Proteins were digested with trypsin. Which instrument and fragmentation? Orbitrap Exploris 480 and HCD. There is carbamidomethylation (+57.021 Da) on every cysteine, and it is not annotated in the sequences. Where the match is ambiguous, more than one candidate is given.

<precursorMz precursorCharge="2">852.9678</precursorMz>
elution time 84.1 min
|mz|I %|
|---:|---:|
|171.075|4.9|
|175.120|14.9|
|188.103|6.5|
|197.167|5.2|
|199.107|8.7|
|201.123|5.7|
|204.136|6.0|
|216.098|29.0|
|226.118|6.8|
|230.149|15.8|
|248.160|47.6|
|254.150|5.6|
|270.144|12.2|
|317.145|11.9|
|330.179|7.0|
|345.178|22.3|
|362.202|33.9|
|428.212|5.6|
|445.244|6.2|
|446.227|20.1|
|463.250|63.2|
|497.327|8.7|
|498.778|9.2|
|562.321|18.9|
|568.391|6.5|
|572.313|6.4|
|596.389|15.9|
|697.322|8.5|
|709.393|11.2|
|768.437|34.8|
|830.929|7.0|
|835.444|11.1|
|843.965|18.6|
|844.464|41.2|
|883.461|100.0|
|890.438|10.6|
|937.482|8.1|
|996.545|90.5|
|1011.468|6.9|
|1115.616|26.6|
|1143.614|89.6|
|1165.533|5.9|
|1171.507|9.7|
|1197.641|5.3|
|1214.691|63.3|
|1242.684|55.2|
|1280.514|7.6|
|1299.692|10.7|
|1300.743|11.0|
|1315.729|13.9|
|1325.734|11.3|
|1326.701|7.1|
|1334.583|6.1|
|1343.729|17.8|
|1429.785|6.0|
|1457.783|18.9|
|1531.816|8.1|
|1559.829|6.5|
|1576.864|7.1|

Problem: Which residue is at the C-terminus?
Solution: It is lysine (K).

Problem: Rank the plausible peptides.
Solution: RVQLVGDDLFVTNTK (secure)

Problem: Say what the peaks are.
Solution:
188.103	internal TN-CO
201.123	internal VT
216.098	internal TN
230.149	y2-H2O
248.160	y2
317.145	internal TNT
345.178	y3-NH3
362.202	y3
445.244	y4-H2O
446.227	y4-NH3
463.250	y4
497.327	b4
498.778	b9++
562.321	y5
568.391	a5
572.313	b10++
596.389	b5
709.393	y6
768.437	b7
843.965	prec-H2O++
844.464	prec-NH3++
883.461	b8
996.545	b9
1115.616	a10
1143.614	b10
1214.691	a11
1242.684	b11
1315.729	a12
1325.734	b12-H2O
1326.701	b12-NH3
1343.729	b12
1429.785	a13
1457.783	b13
1531.816	y14-NH3

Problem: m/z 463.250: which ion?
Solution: m/z 463.250 is identified as y4, representing the last 4 residues (TNTK), charge 1+.

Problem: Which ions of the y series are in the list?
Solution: y2, y3, y4, y5 and y6.

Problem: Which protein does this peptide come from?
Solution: Enolase 1 (eno1, Q1LPI5), residues 308 to 322.